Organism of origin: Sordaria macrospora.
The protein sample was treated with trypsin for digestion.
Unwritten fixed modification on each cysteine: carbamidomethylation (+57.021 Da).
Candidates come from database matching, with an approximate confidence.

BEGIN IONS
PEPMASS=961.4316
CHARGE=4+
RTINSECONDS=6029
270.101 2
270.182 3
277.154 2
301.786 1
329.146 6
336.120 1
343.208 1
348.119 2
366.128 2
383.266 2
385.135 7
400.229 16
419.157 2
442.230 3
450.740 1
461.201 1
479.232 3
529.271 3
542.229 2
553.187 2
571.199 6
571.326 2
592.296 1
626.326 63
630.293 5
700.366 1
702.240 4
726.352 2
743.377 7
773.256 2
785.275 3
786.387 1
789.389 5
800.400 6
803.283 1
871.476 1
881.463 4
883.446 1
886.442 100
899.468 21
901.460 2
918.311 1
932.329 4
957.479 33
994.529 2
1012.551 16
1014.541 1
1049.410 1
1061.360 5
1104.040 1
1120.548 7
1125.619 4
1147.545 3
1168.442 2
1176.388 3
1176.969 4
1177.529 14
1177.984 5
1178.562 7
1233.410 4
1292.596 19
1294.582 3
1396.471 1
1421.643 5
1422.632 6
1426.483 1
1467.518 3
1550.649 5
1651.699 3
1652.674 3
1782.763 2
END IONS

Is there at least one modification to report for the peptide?
Yes, modified as follows: deamidation on N25.

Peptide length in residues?
Peptide length = 36 residues.

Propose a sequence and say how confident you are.
AQELGMIGVILYSDPGDDGEMTEEN(deam)GYAPYPEGPAR, 85%

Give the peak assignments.
internal IGV (270.18); internal LY (277.15); b3+ (329.15); internal N(deam)GY (336.12); y3+ (343.21); internal YSD-H2O (348.12); internal YSD (366.13); internal IGVI (383.27); internal DPGD (385.14); y4+ (400.23); internal GEMT (419.16); b4+ (442.23); y5+ (529.27); internal PGDDGE (571.20); y6+ (626.33); b6+ (630.29); b7-NH3+ (726.35); b7+ (743.38); y7+ (789.39); b8+ (800.40); a9+ (871.48); b9-H2O+ (881.46); y8+ (886.44); b9+ (899.47); y9+ (957.48); b10-H2O+ (994.53); b10+ (1012.55); y10+ (1120.55); b11+ (1125.62); y22++ (1176.97); y12+ (1292.60); y13+ (1421.64); y16+ (1782.76)